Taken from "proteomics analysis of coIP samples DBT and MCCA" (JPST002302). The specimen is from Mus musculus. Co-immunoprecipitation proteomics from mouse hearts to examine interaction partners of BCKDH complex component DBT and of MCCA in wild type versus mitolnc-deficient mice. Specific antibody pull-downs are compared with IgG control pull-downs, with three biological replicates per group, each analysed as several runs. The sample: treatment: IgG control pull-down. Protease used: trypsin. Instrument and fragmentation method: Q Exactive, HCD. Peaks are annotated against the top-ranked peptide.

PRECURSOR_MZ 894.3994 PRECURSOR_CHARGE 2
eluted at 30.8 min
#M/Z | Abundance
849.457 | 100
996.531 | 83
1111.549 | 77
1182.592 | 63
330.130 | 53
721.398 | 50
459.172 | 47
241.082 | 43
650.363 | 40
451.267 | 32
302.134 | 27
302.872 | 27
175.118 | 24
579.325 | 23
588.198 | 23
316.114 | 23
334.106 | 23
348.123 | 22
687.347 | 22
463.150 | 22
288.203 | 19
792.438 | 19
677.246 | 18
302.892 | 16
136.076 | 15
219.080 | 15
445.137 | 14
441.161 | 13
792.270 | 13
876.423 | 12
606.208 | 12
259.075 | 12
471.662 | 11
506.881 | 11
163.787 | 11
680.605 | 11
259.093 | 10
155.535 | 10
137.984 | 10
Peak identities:
* 175.118 = y1 +R
* 288.203 = y2 +L
* 451.267 = y3 +Y
* 579.325 = y4 +Q
* 650.363 = y5 +A
* 721.398 = y6 +A
* 792.438 = y7 +A
* 849.457 = y8 +G
* 996.531 = y9 +F
* 1111.549 = y10 +D
* 1182.592 = y11 +A
* 677.246 = b6
* 792.270 = b7 +D
* 588.198 = b5-18
* 219.080 = internal-M(+15.99)A
* 334.106 = internal-M(+15.99)AD
* 136.076 = immonium Y
ID: (+43.01)-TDAQM(+15.99)ADFGAAAQYLR
Probability: 0.75
Observed mass: 1786.784 Da